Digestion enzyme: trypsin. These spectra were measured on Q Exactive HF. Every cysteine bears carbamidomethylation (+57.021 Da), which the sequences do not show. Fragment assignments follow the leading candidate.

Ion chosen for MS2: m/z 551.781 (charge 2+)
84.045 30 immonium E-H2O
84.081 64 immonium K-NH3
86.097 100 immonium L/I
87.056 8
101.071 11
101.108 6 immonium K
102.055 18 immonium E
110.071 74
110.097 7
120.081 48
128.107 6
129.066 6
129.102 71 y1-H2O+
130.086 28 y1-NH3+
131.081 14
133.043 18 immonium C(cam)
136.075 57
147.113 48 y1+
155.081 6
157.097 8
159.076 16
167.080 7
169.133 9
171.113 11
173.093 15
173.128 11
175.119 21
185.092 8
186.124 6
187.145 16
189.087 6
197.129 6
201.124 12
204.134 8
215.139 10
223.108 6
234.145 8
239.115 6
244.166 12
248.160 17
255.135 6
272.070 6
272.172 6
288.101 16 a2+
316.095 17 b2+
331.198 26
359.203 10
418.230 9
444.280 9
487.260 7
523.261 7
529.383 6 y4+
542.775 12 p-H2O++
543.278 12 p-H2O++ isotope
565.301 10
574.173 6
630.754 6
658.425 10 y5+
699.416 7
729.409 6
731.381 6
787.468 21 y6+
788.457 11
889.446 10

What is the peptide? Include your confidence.
[Delta:H(2)C(2)]-ECEEIIRK
Estimated confidence: 0.85

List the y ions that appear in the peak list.
y1, y4, y5 and y6.

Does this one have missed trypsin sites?
No cut occurred after R7, so the count is 1.

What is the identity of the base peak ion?
The ion at m/z 86.097 is immonium L/I, corresponding to the immonium ion of leucine or isoleucine.